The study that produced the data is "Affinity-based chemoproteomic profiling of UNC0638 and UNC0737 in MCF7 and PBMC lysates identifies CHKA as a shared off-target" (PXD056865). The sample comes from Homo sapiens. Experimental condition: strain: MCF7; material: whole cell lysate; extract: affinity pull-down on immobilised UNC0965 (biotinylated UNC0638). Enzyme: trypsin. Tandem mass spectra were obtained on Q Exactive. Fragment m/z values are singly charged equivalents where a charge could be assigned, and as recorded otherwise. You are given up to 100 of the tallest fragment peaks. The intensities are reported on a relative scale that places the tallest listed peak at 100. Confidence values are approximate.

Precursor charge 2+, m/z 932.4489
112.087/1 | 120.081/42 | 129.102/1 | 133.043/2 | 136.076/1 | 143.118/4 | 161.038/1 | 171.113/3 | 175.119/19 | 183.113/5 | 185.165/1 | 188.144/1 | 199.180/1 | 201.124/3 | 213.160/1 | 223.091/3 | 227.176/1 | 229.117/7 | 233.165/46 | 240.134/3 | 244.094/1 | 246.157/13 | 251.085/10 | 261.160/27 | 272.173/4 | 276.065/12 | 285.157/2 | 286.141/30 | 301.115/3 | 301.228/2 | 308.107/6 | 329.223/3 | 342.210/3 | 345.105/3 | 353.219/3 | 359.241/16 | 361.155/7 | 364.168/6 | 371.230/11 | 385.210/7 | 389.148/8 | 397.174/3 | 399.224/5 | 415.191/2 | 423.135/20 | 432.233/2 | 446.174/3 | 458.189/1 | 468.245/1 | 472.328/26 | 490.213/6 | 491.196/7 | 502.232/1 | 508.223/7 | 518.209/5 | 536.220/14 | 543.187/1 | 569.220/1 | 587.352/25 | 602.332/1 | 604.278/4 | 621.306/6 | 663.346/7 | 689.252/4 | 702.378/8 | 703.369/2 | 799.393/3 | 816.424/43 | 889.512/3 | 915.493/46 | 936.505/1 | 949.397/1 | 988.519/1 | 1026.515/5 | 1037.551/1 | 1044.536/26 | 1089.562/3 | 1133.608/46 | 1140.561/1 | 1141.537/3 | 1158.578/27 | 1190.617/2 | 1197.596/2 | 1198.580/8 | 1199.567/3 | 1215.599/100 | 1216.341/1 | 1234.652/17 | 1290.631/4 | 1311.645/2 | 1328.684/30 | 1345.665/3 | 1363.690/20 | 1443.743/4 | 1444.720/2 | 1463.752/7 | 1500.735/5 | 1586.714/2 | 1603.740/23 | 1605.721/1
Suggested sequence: IFCGDLGNEVNDDILAR, probability 99%
Mass error: -0.0 ppm
Species: Homo sapiens
Observed mass: 1862.883 Da
Order taken from the database: I1-F2, G4-D5
Peak identities: imm(R-NH3) (112.087) | imm(F) (120.081) | int(CG-CO) (133.043) | int(LG-CO) (143.118) | int(CG) (161.038) | int(LG) (171.113) | y1 (175.119) | int(IL-CO) (199.180) | int(DL-CO) (201.124) | int(FC-CO) (223.091) | int(IL) (227.176) | int(DL) (229.117) | a2 (233.165) | int(NE) (244.094) | y2 (246.157) | int(FC) (251.085) | b2 (261.160) | int(CGD) (276.065) | int(LGN) (285.157) | int(GDL) (286.141) | int(GNE) (301.115) | int(FCG) (308.107) | int(NDD) (345.105) | y3 (359.241) | b3 (364.168) | int(CGDL) (389.148) | int(FCGD) (423.135) | int(EVND) (458.189) | y4 (472.328) | a5 (508.223) | b5-H2O (518.209) | b5 (536.220) | y5 (587.352) | y6 (702.378) | y7-NH3 (799.393) | y7 (816.424) | y8 (915.493) | y9-H2O (1026.515) | y9 (1044.536) | y10-H2O (1140.561) | y10 (1158.578) | y11-H2O (1197.596) | y11-NH3 (1198.580) | y11 (1215.599) | y12 (1328.684) | y14 (1500.735) | y15-NH3 (1586.714) | y15 (1603.740)